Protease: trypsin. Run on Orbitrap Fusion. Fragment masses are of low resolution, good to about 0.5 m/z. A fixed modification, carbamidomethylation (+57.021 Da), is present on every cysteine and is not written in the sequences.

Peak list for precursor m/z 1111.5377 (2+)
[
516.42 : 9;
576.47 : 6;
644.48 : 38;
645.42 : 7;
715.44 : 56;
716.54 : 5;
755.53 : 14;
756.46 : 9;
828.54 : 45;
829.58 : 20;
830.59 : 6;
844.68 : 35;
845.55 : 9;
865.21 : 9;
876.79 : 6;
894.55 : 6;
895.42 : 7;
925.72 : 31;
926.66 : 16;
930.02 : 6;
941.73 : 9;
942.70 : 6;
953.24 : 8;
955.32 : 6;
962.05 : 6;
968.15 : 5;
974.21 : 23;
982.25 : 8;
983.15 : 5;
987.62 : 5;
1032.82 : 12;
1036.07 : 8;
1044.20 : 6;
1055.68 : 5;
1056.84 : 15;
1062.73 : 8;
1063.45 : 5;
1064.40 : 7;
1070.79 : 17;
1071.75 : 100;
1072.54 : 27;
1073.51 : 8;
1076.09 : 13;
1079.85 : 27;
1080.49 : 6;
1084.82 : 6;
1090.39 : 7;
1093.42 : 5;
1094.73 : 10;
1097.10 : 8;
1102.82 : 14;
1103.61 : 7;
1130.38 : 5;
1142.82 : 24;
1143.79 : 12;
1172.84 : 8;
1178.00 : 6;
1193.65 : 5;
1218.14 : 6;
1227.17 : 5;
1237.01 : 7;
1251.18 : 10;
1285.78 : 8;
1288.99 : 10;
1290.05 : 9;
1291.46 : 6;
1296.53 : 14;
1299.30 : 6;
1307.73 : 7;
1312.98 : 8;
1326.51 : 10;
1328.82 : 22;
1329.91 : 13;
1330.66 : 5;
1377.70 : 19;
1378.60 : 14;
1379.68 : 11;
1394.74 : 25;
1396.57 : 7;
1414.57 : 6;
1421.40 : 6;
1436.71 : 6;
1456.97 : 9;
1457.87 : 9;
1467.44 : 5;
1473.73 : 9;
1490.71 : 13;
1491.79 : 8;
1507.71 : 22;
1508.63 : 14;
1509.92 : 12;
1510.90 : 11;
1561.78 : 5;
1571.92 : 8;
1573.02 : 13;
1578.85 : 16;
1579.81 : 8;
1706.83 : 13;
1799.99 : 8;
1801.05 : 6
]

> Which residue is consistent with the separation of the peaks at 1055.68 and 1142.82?
The two peaks differ by 87.14; this matches serine (S), residue mass 87.03.

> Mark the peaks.
y4	516.42
y6	644.48
y7	715.44
y8	828.54
y9	941.73
y10	1055.68
y11	1142.82
y12	1328.82
y13	1456.97
y14	1571.92
y17	1799.99
y18 2+	974.21
b8	894.55
b9	1080.49
b12	1394.74
b13	1507.71
b14	1578.85
b16	1706.83
b9-NH3	1063.45
b12-NH3	1377.70
b13-NH3	1490.71
b14-NH3	1561.78
precursor-H2O 2+	1102.82
y6 isotope	645.42
y7 isotope	716.54
y8 isotope	829.58
y9 isotope	942.70
y11 isotope	1143.79
y12 isotope	1329.91
b12-NH3 isotope	1378.60
y13 isotope	1457.87
b13-NH3 isotope	1491.79
b13 isotope	1508.63
b14 isotope	1579.81
y17 isotope	1801.05

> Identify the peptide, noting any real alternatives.
- M(ox)QFGGNDQWSNIIAGAELVR	high, 99%

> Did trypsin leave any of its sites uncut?
No missed sites.

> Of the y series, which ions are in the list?
y4, y6, y7, y8, y9, y10, y11, y12, y13, y14, y17 and y18.

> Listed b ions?
b8, b9, b12, b13, b14 and b16.